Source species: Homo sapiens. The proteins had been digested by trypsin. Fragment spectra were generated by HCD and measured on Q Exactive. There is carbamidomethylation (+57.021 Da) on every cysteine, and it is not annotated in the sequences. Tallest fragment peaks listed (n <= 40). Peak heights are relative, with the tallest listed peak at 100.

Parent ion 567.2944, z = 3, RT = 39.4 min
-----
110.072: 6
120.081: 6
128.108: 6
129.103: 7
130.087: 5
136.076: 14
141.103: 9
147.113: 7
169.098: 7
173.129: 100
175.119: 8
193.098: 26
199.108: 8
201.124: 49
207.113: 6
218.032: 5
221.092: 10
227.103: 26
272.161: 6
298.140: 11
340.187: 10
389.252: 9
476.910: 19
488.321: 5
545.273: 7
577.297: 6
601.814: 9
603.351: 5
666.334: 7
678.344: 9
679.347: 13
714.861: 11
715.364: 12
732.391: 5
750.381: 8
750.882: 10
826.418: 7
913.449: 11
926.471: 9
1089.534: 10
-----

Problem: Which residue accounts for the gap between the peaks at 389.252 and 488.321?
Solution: Spacing 99.069 -> valine (V), residue mass 99.068.

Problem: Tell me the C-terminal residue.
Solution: Lysine, K.

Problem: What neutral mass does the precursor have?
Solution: 1698.861 Da, found by subtracting 1.00728 from the m/z and multiplying the difference by 3.

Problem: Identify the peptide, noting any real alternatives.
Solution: SIAPEIYGHEDVK(gg)K
Match confidence: 99%

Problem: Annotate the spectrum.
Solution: 147.113 y1; 389.252 y2; 488.321 y3; 603.351 y4; 732.391 y5; 926.471 y7; 1089.534 y8; 545.273 y8++; 601.814 y9++; 666.334 y10++; 714.861 y11++; 476.910 y11+++; 750.381 y12++; 201.124 b2; 272.161 b3; 129.103 y1-H2O; 130.087 y1-NH3; 715.364 y5-NH3; 173.129 a2; 141.103 int AP-CO; 169.098 int AP; 193.098 int YG-CO; 199.108 int PE-CO; 221.092 int YG; 227.103 int PE; 298.140 int APE; 340.187 int PEI; 110.072 imm H; 136.076 imm Y; 750.882 y12++ iso1